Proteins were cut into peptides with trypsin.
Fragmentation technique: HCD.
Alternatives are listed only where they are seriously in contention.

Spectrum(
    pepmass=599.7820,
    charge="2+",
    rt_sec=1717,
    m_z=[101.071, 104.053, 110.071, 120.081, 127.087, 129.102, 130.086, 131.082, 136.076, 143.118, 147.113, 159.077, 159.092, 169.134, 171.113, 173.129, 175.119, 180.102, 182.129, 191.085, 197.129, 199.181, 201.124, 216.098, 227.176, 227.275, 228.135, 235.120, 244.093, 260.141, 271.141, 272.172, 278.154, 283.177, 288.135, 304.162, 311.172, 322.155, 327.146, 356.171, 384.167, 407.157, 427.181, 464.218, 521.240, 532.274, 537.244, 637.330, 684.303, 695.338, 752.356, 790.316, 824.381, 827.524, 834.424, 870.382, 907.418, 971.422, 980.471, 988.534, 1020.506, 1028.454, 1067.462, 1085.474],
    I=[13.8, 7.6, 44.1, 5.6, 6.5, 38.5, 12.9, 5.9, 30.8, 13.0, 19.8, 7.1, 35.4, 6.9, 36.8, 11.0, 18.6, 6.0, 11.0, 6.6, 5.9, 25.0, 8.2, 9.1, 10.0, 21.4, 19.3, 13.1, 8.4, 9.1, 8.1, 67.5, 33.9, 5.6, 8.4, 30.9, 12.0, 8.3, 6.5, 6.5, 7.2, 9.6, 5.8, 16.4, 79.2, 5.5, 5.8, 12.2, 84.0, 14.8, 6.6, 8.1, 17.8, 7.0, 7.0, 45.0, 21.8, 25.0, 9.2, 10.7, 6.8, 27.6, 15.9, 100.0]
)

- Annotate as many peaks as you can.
  y1 +K 147.113, y2 +M 278.154, y4 +GE 464.218, y5 +G 521.240, y6 +Y 684.303, y7 +W 870.382, y8 +T 971.422, y9 +G 1028.454, y10 +G 1085.474, b2 +IG 171.113, b3 +G 228.135, y1-H2O 129.102, y1-NH3 130.086, y2-H2O 260.141, y7-NH3 2+ 427.181, y10-H2O 1067.462, b4-H2O 311.172, a2 143.118, int(GT-CO) 131.082, int(GT) 159.077, int(GGT) 216.098, int(GGE) 244.093, int(TW) 288.135, int(YGGE) 407.157, M immonium 104.053, Y immonium 136.076, W immonium 159.092

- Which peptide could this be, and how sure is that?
  1. IGGTWYGGEMK | high, 99%

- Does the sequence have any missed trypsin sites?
  No, none.

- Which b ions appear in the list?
  b2 and b3.

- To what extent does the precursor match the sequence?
  The mass error is +0.5 ppm, as the calculated m/z is 599.7817.

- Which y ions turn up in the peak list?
  y1, y2, y4, y5, y6, y7, y8, y9 and y10.